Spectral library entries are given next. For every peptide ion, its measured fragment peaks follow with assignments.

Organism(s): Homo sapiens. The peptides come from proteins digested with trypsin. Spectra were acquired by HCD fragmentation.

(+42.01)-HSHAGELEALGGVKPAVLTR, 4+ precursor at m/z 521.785
102.05 10 imm. E
110.07 15 imm. H
120.08 8
129.10 100
136.08 11
144.08 8
147.11 11
173.13 9
197.13 9 int(LT-H2O)
215.14 7 int(LT)
247.14 9
260.20 6
266.62 8 b5++
317.14 7
328.71 13 y6++
331.14 32 b6++
387.68 18 b7++
438.21 7
452.20 25 b8++
487.72 11 b9++
488.32 7 y4+
499.31 28 y10++
513.29 19
555.85 21 y11++
559.35 9 y5+
591.37 25 y12++
604.32 6
634.85 13
635.35 48
655.89 15 y13++
656.40 70 y6+
661.26 16 b6+
716.88 11
717.40 12
784.51 6 y7+
802.44 12
865.49 10
903.41 8
974.45 7
997.61 10 y10+
Confidence in the match: 99%